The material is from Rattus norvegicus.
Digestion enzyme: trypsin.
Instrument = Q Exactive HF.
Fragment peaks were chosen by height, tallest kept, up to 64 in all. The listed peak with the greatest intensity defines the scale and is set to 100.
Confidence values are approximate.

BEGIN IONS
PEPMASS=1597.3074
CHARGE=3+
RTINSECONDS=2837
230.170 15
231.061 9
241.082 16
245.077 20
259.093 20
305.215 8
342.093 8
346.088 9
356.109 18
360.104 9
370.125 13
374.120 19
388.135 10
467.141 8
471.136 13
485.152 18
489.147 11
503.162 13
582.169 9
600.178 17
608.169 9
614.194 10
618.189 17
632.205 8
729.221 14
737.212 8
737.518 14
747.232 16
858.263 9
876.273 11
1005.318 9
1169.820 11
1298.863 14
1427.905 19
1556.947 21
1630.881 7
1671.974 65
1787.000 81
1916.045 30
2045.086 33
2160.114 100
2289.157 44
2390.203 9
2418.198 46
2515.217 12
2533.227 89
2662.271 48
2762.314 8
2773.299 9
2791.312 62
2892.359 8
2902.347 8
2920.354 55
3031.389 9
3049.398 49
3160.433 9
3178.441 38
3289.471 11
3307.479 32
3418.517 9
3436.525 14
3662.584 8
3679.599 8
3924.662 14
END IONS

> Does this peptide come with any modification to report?
Yes, the peptide is modified: a TMTpro tag on the N-terminus, a TMTpro tag on K1, a TMTpro tag on K2 and deamidation on N7.

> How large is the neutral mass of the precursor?
The value is 4788.900 Da, the product of (m/z − 1.00728) and 3.

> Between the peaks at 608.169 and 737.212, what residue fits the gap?
A residue mass of 129.043, that of glutamate (E), matches the observed gap of 129.043.

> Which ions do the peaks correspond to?
2160.11 b10, 2533.23 b13, 1787.00 b7, 1671.97 b6, 2791.31 b15, 2920.35 b16, 3049.40 b17, 2662.27 b14, 2418.20 b12, 2289.16 b11, 3178.44 b18, 2045.09 b9, 3307.48 b19, 1916.05 b8, 1556.95 b5, 245.08 y2-18, 259.09 internal-EE, 1427.91 b4, 374.12 internal-EED, 356.11 internal-EED-18, 241.08 internal-EE-18, 3436.53 b20, 3924.66 b24, 737.52 b1, 1298.86 b3, 503.16 internal-EEED, 370.13 internal-EEE-18, 2515.22 b13-18, 489.15 internal-EEDN[Deamidated], 1169.82 b2, 3289.47 b19-18, 388.14 internal-EEE, 231.06 internal-DN[Deamidated], 346.09 internal-DDD, 608.17 y5, 3418.52 b20-18, 3160.43 b18-18, 3031.39 b17-18, 2773.30 b15-18, 2390.20 a12, 360.10 y3-18, 3662.58 b22-18, 2892.36 a16, 2902.35 b16-18, 305.22 intact tag, 737.21 y6

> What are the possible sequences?
[TMTpro]-K[TMTpro]K[TMTpro]EEEDN[Deamidated]EEDEEDEEEEEEEEDEDEEDDDDE
Confidence: very high
Alternative assignments: none

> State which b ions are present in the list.
b1, b2, b3, b4, b5, b6, b7, b8, b9, b10, b11, b12, b13, b14, b15, b16, b17, b18, b19, b20 and b24.

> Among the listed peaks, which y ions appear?
y5 and y6.

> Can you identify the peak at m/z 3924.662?
m/z 3924.662 is b24: the first 24 residues (KKEEEDNEEDEEDEEEEEEEEDED), charge 1+.

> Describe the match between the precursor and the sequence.
The calculated m/z equals 1597.3075; accordingly, the error equals -0.1 ppm.